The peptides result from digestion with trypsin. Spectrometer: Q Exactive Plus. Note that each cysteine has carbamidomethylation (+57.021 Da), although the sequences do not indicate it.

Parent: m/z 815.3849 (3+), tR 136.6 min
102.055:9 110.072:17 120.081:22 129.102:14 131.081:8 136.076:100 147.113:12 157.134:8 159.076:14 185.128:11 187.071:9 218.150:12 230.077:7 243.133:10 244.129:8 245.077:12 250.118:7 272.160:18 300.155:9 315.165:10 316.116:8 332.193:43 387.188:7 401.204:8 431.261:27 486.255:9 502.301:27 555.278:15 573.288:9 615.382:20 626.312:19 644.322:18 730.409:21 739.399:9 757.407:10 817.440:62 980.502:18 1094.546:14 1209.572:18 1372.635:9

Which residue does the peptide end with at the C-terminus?
That is lysine (K).

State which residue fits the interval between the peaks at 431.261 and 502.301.
Between the peaks lies a gap of 71.040, matching alanine (A), for which the residue mass is 71.037.

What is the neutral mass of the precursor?
It comes to 2443.133 Da, via (m/z − 1.00728) × 3.

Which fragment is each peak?
immonium E 102.055 | y(1)-H2O 129.102 | a(2) 131.081 | immonium Y 136.076 | y(1) 147.113 | int. AI-CO 157.134 | b(2) 159.076 | int. AI 185.128 | int. AD 187.071 | y(2) 218.150 | int. DN 230.077 | int. IE 243.133 | int. TAA 244.129 | int. DE 245.077 | b(3) 272.160 | int. LAD 300.155 | y(3)-NH3 315.165 | int. ADE 316.116 | y(3) 332.193 | int. SDLA 387.188 | b(4) 401.204 | y(4) 431.261 | y(5) 502.301 | b(6)-H2O 555.278 | b(6) 573.288 | y(6) 615.382 | b(7)-H2O 626.312 | b(7) 644.322 | y(7) 730.409 | b(8)-H2O 739.399 | b(8) 757.407 | y(8) 817.440 | y(9) 980.502 | y(10) 1094.546 | y(11) 1209.572 | y(12) 1372.635

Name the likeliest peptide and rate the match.
SAIETAALADEYDNYSDLAVNAK
Estimated probability: 0.99

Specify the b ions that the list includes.
b2, b3, b4, b6, b7 and b8.

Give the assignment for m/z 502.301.
At m/z 502.301: y(5), corresponding to the last 5 residues (AVNAK), charge 1+.